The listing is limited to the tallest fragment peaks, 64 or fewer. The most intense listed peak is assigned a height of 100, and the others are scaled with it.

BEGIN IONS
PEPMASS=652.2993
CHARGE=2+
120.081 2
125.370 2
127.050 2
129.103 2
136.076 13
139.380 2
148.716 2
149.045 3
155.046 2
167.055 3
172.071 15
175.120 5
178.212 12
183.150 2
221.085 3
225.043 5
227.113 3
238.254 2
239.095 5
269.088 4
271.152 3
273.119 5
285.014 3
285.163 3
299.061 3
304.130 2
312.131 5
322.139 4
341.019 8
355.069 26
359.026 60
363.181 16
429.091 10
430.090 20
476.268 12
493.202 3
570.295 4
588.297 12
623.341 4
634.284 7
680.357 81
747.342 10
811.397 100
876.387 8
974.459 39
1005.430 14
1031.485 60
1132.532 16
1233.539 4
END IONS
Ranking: {"GNTGYMGFIGMR": "confident, 99%"}
Modifications: none | Formula: C56H86N16O16S2 | Calculated monoisotopic mass: 1302.5849 Da | Precursor mass error: -0.7 ppm | Matched intensity: 61% | Bond coverage: 9 of 11 | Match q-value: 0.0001 | Neutral mass: 1302.584 Da | Order not shown by the fragments: G1-N2, G10-M11
Matched peaks: [(175.12, "y1 +R"), (363.18, "y3 +GM"), (476.27, "y4 +I"), (623.34, "y5 +F"), (680.36, "y6 +G"), (811.40, "y7 +M"), (974.46, "y8 +Y"), (1031.49, "y9 +G"), (1132.53, "y10 +T"), (172.07, "b2 +GN"), (273.12, "b3 +T"), (493.20, "b5 +GY"), (155.05, "b2-NH3"), (312.13, "b4-H2O"), (304.13, "int. TGY-H2O"), (322.14, "int. TGY"), (120.08, "immonium F"), (136.08, "immonium Y")]

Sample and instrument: The study's record names Spodoptera frugiperda and Trichoplusia ni. Experimental condition: strain: High Five; material: cells; extract: tryptic peptides, high pH reversed-phase prefractionated; method: MaxQuant Andromeda peak list, HCD FTMS. Digestion of the proteins employed trypsin. Fragment m/z values are singly charged equivalents where a charge could be assigned, and as recorded otherwise.